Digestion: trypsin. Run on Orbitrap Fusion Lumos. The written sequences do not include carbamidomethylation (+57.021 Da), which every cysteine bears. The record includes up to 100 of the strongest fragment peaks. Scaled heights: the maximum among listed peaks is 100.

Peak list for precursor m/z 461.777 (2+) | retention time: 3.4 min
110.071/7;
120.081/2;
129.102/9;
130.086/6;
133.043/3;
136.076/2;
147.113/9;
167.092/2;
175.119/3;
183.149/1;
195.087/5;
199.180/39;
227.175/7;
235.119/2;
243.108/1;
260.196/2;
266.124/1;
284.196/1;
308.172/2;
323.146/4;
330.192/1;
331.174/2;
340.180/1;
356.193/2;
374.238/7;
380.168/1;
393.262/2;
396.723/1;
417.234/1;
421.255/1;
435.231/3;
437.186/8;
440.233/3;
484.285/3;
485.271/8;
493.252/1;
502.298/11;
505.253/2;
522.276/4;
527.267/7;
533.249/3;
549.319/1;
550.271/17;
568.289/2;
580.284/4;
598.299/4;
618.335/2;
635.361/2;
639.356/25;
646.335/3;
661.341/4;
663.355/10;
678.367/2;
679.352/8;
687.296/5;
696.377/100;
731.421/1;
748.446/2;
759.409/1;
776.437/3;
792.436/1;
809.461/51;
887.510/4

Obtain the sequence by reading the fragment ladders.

Since the precursor at m/z 461.777 has charge 2+, its neutral mass is 921.539 Da.

The y ions, taken from the C-terminus, build up from water plus a proton (19.018):
y1 147.113: +128.095 = K
y2 260.196: +113.083 = L/I
y3 374.238: +114.042 = N
y4 502.298: +128.060 = Q
y5 639.356: +137.058 = H
y6 696.377: +57.021 = G
y7 809.461: +113.084 = L/I
The last y ion falls 113.09 short of MH+, which corresponds to L/I

From a start of one proton (1.007), the b ions read from the N-terminal end:
b2 227.175: +226.168 = perhaps L/I + L/I
b3 284.196: +57.021 = G
b4 421.255: +137.059 = H
b6 663.355: +242.100 = a gap, perhaps N + Q
b7 776.437: +113.082 = L/I
MH+ less water exceeds the last b ion by 128.10, corresponding to K

Calculated mass 921.540 Da; matched peptide LLGHQNLK. The steps do not tell L from I, so the letters chosen there are not shown by the ladders.

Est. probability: 99%
Fragment annotation: {"110.071": "imm(H)", "129.102": "y1-H2O", "130.086": "y1-NH3", "147.113": "y1", "167.092": "int. GH-CO", "195.087": "int. GH", "199.180": "a2", "227.175": "b2", "243.108": "int. QN", "260.196": "y2", "266.124": "int. HQ", "284.196": "b3", "308.172": "int. LGH", "323.146": "int. GHQ", "340.180": "y6-NH3++", "356.193": "int. QNL", "374.238": "y3", "380.168": "int. HQN", "393.262": "a4", "396.723": "y7-NH3++", "421.255": "b4", "437.186": "int. GHQN", "484.285": "y4-H2O", "485.271": "y4-NH3", "493.252": "int. HQNL", "502.298": "y4", "635.361": "a6", "639.356": "y5", "646.335": "b6-NH3", "663.355": "b6", "679.352": "y6-NH3", "696.377": "y6", "748.446": "a7", "759.409": "b7-NH3", "776.437": "b7", "792.436": "y7-NH3", "809.461": "y7"}